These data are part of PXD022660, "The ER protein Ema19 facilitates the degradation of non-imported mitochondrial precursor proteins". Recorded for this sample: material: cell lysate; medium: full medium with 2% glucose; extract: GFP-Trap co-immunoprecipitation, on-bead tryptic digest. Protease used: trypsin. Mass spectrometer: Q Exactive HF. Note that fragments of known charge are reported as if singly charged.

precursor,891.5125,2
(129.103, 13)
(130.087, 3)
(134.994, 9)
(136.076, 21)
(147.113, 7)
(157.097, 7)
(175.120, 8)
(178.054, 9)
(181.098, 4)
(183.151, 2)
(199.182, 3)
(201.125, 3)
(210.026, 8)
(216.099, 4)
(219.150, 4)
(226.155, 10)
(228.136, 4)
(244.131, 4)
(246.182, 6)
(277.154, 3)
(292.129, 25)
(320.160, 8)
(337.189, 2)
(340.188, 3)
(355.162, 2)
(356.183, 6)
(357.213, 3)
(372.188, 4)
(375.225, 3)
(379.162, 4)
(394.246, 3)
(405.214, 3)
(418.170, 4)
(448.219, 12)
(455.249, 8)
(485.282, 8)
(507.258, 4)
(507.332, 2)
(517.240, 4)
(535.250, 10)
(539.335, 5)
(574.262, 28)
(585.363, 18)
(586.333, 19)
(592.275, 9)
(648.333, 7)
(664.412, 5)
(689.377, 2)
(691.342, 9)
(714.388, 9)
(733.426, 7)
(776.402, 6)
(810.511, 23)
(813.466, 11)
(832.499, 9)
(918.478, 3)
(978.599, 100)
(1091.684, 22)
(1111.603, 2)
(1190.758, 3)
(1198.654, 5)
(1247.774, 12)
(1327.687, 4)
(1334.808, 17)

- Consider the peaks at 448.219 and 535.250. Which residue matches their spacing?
  The residue mass of serine (S) is 87.032, which matches the gap of 87.031.

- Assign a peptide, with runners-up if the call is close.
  {"(carb)-IYQSGVIPAPKPIEVK": "fairly high, 90%"}

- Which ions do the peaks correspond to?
  978.599: y9
574.262: b5-H2O
292.129: int(YQ)
810.511: y7
1091.684: y10
136.076: immonium Y
585.363: y5
1334.808: y13
129.103: a1
448.219: b3
1247.774: y12
813.466: y15++
535.250: b4
226.155: int(PK)
592.275: b5
691.342: b6
320.160: b2
147.113: y1
157.097: b1
246.182: y2
244.131: int(SGV)
372.188: int(QSGV)
379.162: int(YQS)
507.258: a4
216.099: int(QS)
517.240: b4-H2O
357.213: y3-H2O
394.246: int(PAPK)
1190.758: y11
340.188: int(PIE)
375.225: y3
130.087: y1-NH3

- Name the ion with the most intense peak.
  The annotation at m/z 978.599 is y9, which stands for the last 9 residues (PAPKPIEVK), charge 1+.

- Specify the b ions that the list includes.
  b1, b2, b3, b4, b5 and b6.

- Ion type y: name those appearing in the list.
  y1, y2, y3, y5, y7, y9, y10, y11, y12, y13 and y15.